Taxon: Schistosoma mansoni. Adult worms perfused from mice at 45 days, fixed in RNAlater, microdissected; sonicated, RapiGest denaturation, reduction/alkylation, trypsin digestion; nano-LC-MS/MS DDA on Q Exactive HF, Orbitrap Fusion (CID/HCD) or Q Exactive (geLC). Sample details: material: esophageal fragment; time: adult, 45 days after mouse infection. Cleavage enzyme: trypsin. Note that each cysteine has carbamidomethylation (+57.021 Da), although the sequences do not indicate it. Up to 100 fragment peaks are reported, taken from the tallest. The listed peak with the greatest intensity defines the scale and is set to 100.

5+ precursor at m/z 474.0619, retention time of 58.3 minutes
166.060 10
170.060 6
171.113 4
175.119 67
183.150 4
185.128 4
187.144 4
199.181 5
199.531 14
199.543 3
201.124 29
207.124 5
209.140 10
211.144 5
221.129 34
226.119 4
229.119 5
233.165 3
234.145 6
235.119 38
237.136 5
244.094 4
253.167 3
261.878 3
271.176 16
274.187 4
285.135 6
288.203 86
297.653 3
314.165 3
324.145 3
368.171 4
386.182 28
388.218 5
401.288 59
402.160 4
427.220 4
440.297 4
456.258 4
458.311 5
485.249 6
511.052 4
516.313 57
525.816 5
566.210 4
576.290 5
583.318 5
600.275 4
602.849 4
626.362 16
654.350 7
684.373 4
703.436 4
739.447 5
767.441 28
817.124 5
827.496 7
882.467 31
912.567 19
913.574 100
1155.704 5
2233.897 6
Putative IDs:
- TFHVDKNELDAIRPTLDIIR 0.90
PTMs: none
Chemical formula: C105H172N30O32
Theoretical neutral mass: 2365.2754 Da
Bond coverage: 8 of 19
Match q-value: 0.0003
Fragment ions: 175.12 y1, 185.13 internal AI, 201.12 internal LD-CO, 209.14 internal HV-CO, 221.13 a2, 229.12 internal LD, 237.14 internal HV, 244.09 internal NE, 271.18 y2-NH3, 285.14 internal FH, 288.20 y2, 368.17 b3-H2O, 386.18 b3, 401.29 y3, 427.22 internal PTLD, 456.26 internal DAIR, 485.25 b4, 516.31 y4, 600.28 b5, 827.50 y7